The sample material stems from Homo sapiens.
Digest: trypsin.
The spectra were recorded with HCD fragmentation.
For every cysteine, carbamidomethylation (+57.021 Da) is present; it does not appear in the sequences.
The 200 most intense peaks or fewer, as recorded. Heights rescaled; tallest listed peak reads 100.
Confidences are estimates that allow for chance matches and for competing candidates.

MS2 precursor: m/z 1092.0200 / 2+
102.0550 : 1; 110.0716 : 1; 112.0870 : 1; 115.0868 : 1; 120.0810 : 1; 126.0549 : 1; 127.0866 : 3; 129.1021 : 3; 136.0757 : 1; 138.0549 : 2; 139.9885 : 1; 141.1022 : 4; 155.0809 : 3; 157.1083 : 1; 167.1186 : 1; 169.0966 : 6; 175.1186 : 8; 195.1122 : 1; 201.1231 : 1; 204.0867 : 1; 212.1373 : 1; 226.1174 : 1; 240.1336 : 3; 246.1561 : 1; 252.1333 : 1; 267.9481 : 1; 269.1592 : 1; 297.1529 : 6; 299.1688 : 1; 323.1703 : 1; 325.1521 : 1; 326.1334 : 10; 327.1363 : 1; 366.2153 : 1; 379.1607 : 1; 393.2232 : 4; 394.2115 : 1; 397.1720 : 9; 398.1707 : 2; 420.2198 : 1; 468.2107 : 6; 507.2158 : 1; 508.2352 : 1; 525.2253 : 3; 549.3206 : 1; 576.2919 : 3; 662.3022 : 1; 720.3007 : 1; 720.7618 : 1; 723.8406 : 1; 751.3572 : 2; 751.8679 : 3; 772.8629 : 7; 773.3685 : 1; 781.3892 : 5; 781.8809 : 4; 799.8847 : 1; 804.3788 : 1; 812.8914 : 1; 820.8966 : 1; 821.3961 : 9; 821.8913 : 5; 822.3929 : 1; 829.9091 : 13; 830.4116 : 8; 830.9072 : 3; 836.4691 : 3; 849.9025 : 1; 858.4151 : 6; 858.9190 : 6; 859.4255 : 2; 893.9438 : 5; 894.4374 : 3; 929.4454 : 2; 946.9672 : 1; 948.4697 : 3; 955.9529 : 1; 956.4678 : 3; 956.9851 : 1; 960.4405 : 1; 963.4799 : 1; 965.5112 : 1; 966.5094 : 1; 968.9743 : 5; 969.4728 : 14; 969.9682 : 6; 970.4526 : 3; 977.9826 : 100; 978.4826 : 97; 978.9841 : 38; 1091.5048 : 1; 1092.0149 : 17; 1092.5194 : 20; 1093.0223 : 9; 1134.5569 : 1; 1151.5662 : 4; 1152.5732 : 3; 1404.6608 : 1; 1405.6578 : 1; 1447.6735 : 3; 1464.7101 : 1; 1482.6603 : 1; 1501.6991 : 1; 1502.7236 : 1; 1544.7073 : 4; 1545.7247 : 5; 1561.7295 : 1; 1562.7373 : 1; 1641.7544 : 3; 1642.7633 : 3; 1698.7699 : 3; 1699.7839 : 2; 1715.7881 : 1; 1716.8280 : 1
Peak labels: y1 +R (175.1186), y2 +A (246.1561), y3 +F (393.2232), y4 +R (549.3206), y7 +STV (836.4691), y8 +E (965.5112), y10 +GE (1151.5662), y10^2 (576.2919), y13 +PSE (1464.7101), y14 +P (1561.7295), y14^2 (781.3892), y15^2 +P (829.9091), y16^2 +G (858.4151), y17^2 +A (893.9438), y18^2 +A (929.4454), y19^2 +P (977.9826), b3 +[Acetyl]-ADP (326.1334), b4 +A (397.1720), b5 +A (468.2107), b6 +G (525.2253), y1-H2O (157.1083), y8-NH3 (948.4697), y10-NH3 (1134.5569), y13-NH3 (1447.6735), y13-H2O^2 (723.8406), y14-NH3 (1544.7073), y14-NH3^2 (772.8629), y15-NH3 (1641.7544), y15-H2O^2 (820.8966), y15-NH3^2 (821.3961), y16-NH3 (1698.7699), y16-NH3^2 (849.9025), y19-H2O^2 (968.9743), y19-NH3^2 (969.4728), b4-H2O (379.1607), b6-H2O (507.2158), b19-H2O^2 (960.4405), p^2 (1092.0149), internal-GP-CO (127.0866), internal-PA-CO (141.1022), internal-GP (155.0809), internal-PP-CO (167.1186), internal-PA (169.0966), internal-PP (195.1122), internal-TV (201.1231), internal-AGP (226.1174), internal-PAA (240.1336), internal-GPP (252.1333), internal-PAAG (297.1529), internal-AGPP (323.1703), internal-PPPSE (508.2352), immonium E (102.0550), immonium R-NH3 (112.0870), immonium F (120.0810), b3 M+1 (327.1363), y14-NH3^2 M+1 (773.3685), y15-NH3^2 M+1 (821.8913), y15-NH3^2 M+2 (822.3929), y15^2 M+1 (830.4116), y15^2 M+2 (830.9072), y16^2 M+1 (858.9190), y16^2 M+2 (859.4255), y17^2 M+1 (894.4374), y8 M+1 (966.5094), y19-NH3^2 M+1 (969.9682), y19^2 M+1 (978.4826), y19^2 M+2 (978.9841), p^2 M+1 (1092.5194), p^2 M+2 (1093.0223), y10 M+1 (1152.5732), y14 M+1 (1562.7373), y15-NH3 M+1 (1642.7633), y16-NH3 M+1 (1699.7839)
Leading candidate: [Acetyl]-ADPAAGPPPSEGEESTVRFAR
Confidence: firm
Chemical formula: C93H143N27O34; Calculated monoisotopic mass: 2182.0291 Da; Precursor error: -1.7 ppm; Share of listed intensity explained: 90%; Bond coverage: 14 of 20; Taxon: Homo sapiens; Observed mass: 2182.025 Da